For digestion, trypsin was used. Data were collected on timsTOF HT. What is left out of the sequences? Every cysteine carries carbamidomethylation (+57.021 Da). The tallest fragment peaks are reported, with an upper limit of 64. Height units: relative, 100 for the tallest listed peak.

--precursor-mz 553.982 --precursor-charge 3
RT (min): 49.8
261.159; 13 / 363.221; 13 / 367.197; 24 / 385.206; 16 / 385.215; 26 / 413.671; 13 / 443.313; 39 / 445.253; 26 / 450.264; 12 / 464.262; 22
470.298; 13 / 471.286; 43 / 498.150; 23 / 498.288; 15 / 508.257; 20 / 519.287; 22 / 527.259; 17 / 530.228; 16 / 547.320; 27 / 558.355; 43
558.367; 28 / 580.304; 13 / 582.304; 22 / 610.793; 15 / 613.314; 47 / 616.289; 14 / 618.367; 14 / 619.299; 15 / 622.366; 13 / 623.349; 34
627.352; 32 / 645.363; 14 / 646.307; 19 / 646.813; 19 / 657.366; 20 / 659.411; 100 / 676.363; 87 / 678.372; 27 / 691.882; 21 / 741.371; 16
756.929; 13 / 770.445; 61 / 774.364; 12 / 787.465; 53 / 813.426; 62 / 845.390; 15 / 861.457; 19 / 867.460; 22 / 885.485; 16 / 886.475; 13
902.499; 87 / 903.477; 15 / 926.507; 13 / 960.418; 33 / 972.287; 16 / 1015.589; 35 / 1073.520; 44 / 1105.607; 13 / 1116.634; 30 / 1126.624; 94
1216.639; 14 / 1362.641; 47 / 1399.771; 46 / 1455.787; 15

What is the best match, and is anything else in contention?
FLPSVTLDQTNAIIK
Estimated confidence: 99%

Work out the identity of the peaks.
261.16 is b2 | 385.21 is int(PSVT) | 445.25 is b4 | 558.36 is y5 | 627.35 is b6-H2O | 645.36 is b6 | 659.41 is y6 | 691.88 is y13-NH3 2+ | 756.93 is y14 2+ | 770.45 is y7-NH3 | 787.47 is y7 | 885.49 is y8-NH3 | 902.50 is y8 | 1015.59 is y9 | 1116.63 is y10 | 1216.64 is b11 | 1399.77 is y13

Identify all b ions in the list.
b2, b4, b6 and b11.

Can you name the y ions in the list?
y5, y6, y7, y8, y9, y10, y13 and y14.

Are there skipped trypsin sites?
None present.

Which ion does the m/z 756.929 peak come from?
m/z 756.929 = y14 2+; the last 14 residues (LPSVTLDQTNAIIK), charge 2+.